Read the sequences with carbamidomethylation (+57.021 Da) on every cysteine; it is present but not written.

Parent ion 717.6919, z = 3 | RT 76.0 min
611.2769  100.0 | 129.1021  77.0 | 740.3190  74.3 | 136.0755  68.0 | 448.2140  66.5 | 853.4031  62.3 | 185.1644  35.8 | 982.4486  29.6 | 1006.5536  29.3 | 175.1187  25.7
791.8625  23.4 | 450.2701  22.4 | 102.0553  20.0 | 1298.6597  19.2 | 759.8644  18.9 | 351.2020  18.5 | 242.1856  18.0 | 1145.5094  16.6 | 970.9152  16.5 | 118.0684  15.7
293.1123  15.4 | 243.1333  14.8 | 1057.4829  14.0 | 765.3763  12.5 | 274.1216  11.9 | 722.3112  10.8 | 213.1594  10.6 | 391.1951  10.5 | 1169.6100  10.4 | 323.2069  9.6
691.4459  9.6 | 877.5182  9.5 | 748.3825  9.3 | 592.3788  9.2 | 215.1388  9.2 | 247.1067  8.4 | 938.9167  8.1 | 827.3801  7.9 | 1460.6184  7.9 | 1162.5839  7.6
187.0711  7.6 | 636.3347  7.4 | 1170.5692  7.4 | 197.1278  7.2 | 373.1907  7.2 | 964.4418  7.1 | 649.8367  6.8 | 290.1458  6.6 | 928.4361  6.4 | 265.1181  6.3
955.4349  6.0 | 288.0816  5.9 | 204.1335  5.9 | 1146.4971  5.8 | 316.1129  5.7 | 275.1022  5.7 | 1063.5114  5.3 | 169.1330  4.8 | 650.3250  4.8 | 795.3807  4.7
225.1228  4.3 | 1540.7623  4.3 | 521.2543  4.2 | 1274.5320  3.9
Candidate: KLPGPVVGEEYELEYGTDR
Match probability: 99%
Modifications: none
Share of listed intensity explained: 68%
Bonds covered: 13 of 18
Measured neutral mass: 2150.054 Da
Stretches of unproven order: K1-L2, P3-V6, G8-E9
Identified fragments: y1 = 175.1187, y2 = 290.1458, y3 = 391.1951, y4 = 448.2140, y5 = 611.2769, y6 = 740.3190, y7 = 853.4031, y8 = 982.4486, y9 = 1145.5094, y10 = 1274.5320, y12 = 1460.6184, y17^2 = 955.4349, b2 = 242.1856, b6 = 592.3788, b7 = 691.4459, b9 = 877.5182, b10 = 1006.5536, b11 = 1169.6100, b12 = 1298.6597, b12^2 = 649.8367, b14 = 1540.7623, y6-H2O = 722.3112, y8-H2O = 964.4418, internal-PV-CO = 169.1330, internal-GE = 187.0711, internal-PV = 197.1278, internal-EL-CO = 215.1388, internal-EL-H2O = 225.1228, internal-EL = 243.1333, internal-EY-CO = 265.1181, internal-EY-H2O = 275.1022, internal-EY = 293.1123, internal-GEE = 316.1129, internal-PGPV = 351.2020, internal-PGPVV = 450.2701, immonium E = 102.0553, immonium Y = 136.0755

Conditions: Sample species: Marchantia polymorpha. Sample conditions: run type: fraction series; material: thallus with rhizoids; pooled conditions: Tak-1, Tak-2, Mpfer-1, Mpmri-1; extract: strong cation exchange fractionation; fraction: SCX fraction 8. enzyme=trypsin. The instrument was Q Exactive Plus, and the fragmentation method was HCD.